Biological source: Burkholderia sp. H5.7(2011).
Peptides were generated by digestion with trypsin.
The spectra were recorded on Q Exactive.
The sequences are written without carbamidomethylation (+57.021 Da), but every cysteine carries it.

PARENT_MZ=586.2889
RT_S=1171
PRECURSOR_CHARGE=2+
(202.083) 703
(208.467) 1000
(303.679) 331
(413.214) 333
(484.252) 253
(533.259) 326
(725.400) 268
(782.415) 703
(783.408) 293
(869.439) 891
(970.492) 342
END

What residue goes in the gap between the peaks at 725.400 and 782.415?
Spacing 57.015 -> glycine (G), residue mass 57.021.

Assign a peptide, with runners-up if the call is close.
SNTSGGLAAHEK [confident]

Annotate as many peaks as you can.
413.214: y3 | 484.252: y4 | 725.400: y7 | 782.415: y8 | 869.439: y9 | 970.492: y10 | 202.083: b2

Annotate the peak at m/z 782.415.
mz=782.415; ion=y8; description=the last 8 residues (GGLAAHEK), charge 1+